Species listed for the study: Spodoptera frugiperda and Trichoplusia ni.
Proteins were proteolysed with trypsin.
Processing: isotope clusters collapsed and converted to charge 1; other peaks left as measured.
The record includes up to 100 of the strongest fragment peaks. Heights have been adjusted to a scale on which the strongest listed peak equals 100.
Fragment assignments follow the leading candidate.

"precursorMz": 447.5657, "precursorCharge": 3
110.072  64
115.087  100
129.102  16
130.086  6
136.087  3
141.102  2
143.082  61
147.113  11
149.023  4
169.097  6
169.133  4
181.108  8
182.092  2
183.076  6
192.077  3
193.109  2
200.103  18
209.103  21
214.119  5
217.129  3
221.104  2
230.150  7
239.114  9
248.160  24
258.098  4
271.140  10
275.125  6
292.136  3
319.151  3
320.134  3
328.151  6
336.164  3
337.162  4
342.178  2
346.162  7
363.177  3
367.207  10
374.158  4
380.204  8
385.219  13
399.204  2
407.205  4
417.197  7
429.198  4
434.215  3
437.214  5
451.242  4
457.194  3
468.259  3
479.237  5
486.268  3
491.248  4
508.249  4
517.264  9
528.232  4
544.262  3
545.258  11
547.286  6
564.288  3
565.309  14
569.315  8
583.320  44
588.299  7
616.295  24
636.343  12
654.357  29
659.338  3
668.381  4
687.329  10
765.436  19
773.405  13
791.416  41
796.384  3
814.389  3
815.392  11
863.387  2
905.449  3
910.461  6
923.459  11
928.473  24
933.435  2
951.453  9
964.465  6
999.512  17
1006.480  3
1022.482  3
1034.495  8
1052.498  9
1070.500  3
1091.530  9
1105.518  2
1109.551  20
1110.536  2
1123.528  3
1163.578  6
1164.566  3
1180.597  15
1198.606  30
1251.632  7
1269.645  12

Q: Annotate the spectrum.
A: 147.113: y1; 248.160: y2; 385.219: y3; 486.268: y4; 583.320: y5; 654.357: y6; 791.416: y7; 928.473: y8; 999.512: y9; 564.288: y10^2; 1198.606: y11; 1269.645: y12; 143.082: b2; 214.119: b3; 342.178: b4; 687.329: b7; 129.102: y1-18; 130.086: y1-17; 230.150: y2-18; 367.207: y3-18; 468.259: y4-18; 565.309: y5-18; 636.343: y6-18; 773.405: y7-18; 910.461: y8-18; 1109.551: y10-18; 1110.536: y10-17; 1180.597: y11-18; 1251.632: y12-18; 115.087: a2; 659.338: a7; 141.102: int AP-28; 169.097: int AP; 181.108: int AH-28; 200.103: int AQ; 209.103: int AH; 221.104: int TH-18; 239.114: int TH; 271.140: int AAQ; 275.125: int HH; 336.164: int PTH; 337.162: int QAH; 346.162: int AHH; 407.205: int HAPT; 417.197: int AHHA; 437.214: int PTHT; 110.072: imm H

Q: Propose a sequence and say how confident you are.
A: AAAQAHHAPTHTK - 99%